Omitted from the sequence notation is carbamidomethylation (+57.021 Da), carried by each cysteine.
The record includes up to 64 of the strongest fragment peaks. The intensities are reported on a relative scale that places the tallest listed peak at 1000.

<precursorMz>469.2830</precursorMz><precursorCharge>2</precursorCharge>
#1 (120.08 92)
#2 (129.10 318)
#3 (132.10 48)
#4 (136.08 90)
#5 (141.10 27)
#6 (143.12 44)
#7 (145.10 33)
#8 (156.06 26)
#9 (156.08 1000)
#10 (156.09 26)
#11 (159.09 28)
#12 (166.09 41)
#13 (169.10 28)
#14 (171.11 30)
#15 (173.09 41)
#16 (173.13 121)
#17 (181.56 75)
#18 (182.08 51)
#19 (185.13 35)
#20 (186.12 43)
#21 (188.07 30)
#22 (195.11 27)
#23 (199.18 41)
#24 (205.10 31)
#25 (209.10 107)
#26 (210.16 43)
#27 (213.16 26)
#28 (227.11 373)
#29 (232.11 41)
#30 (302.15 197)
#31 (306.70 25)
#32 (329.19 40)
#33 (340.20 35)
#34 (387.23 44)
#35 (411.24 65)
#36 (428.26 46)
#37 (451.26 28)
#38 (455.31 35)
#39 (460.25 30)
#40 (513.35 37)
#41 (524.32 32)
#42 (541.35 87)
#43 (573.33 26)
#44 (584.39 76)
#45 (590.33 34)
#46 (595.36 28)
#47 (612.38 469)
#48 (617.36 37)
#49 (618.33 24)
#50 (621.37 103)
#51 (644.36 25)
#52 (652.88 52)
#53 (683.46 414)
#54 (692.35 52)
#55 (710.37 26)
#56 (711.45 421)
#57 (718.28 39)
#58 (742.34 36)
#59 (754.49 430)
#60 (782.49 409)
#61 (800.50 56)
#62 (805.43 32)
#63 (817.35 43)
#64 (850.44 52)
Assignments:
| m/z | ion |
|---|---|
| 143.12 | AV-CO internal |
| 156.08 | y1 |
| 171.11 | AV internal |
| 185.13 | LA internal |
| 209.10 | y2-H2O |
| 227.11 | y2 |
| 306.70 | b6(2+) |
| 340.20 | b3-NH3 |
| 411.24 | b4-NH3 |
| 428.26 | b4 |
| 513.35 | a5 |
| 524.32 | b5-NH3 |
| 541.35 | b5 |
| 584.39 | a6 |
| 595.36 | b6-NH3 |
| 612.38 | b6 |
| 683.46 | a7 |
| 711.45 | b7 |
| 754.49 | a8 |
| 782.49 | b8 |
Suggested sequence: SRLAIAVAH
Estimated confidence: firm, 98%
Molecular formula: C41H72N14O11 | Share of listed intensity explained: 64% | Backbone bonds with an ion: 5 of 8 | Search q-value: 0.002 | Neutral mass: 936.551 Da | Specificity: one end was not made by the enzyme | Order taken from the database: S1-A4

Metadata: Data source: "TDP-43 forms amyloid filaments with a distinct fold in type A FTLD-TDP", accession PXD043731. The origin of the sample is Homo sapiens. The study determines cryo-EM structures of assembled TDP-43 filaments from prefrontal cortex of individuals with type A FTLD-TDP. Mass spectrometry of the sarkosyl-insoluble, pronase-treated filament fraction was used to identify post-translational modifications of assembled TDP-43. The two runs are STAGE-tip fractions of chymotryptic digests; there is no control group. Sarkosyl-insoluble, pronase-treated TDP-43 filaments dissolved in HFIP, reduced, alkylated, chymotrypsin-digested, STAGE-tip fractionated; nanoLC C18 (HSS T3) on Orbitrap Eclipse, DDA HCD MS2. Enzymatic digestion was performed using chymotrypsin. Mass spectrometer Orbitrap Eclipse, fragmentation HCD.